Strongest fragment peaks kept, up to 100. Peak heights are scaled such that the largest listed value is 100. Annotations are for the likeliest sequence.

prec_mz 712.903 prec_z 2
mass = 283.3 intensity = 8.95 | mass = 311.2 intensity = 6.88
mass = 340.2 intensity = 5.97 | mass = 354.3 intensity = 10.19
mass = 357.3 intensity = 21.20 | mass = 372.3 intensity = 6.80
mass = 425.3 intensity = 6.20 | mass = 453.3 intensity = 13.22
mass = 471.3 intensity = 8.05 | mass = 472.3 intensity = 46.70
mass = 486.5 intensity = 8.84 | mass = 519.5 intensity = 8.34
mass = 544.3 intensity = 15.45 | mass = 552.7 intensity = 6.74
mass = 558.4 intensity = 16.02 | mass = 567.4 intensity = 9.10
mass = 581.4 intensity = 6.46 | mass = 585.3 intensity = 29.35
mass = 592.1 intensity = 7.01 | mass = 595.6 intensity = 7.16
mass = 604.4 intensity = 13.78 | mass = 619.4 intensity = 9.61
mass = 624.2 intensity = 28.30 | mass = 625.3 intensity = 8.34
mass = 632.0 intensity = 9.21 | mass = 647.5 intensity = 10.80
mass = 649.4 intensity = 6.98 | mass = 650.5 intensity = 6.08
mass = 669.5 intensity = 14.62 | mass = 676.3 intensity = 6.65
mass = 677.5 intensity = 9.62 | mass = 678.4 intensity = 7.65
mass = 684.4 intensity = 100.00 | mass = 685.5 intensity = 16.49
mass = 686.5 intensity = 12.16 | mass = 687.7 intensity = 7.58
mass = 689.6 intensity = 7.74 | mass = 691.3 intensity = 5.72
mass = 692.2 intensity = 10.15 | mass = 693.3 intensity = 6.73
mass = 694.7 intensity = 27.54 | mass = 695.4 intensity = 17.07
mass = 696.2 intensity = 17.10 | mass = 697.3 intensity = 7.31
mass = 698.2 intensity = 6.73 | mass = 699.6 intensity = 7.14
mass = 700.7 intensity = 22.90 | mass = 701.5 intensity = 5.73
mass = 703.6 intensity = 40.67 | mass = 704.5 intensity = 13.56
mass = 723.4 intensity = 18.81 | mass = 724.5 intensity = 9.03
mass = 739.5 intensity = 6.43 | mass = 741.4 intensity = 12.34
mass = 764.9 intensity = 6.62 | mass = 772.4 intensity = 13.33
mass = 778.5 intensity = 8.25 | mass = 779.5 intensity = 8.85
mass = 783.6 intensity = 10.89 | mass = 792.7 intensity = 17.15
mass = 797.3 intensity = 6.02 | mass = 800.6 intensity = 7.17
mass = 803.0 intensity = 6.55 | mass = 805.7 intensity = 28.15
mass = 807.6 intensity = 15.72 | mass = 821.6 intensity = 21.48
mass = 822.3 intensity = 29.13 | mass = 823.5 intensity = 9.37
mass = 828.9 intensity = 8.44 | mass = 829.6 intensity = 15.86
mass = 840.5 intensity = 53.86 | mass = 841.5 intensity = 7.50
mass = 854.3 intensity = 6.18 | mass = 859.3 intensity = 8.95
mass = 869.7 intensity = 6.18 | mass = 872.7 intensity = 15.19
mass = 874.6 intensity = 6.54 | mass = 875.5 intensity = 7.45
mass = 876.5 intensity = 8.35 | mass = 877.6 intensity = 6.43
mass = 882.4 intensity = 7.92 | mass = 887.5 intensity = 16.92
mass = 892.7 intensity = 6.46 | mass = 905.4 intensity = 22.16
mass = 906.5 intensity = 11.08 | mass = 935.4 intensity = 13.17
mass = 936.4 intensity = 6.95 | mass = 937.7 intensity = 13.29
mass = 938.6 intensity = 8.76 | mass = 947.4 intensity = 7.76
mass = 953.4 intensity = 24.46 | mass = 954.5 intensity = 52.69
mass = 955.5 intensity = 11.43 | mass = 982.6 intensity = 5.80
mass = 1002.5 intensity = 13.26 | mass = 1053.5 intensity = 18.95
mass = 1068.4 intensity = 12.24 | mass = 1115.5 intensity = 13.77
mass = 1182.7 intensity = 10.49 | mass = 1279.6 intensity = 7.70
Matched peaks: 357.3 is y3, 472.3 is y4, 684.4 is y6, 783.6 is y7, 840.5 is y8, 954.5 is y9, 1053.5 is y10, 1182.7 is y11, 372.3 is b3, 471.3 is b4, 741.4 is b7, 340.2 is y3-17, 453.3 is b4-18, 624.2 is b6-18, 723.4 is b7-18, 567.4 is y5-18 or b5-18, 585.3 is b5 or y5, 703.6 is prec-18^2, 685.5 is y6 M+1, 724.5 is b7-18 M+1, 841.5 is y8 M+1, 955.5 is y9 M+1
Peptide call: ELEVNGVVIDPLK 0.99
Mods: none; Cleavages seen: 8 of 12; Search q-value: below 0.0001; Precursor neutral mass: 1423.791 Da

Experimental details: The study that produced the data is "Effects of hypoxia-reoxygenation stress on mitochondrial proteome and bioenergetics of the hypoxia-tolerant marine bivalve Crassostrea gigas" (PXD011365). Sample from Magallana gigas. Experimental condition: material: gill mitochondria; extract: phosphoprotein-enriched mitochondrial proteins. The protease used was trypsin. Low-resolution MS/MS; allow 0.5 m/z on fragment masses.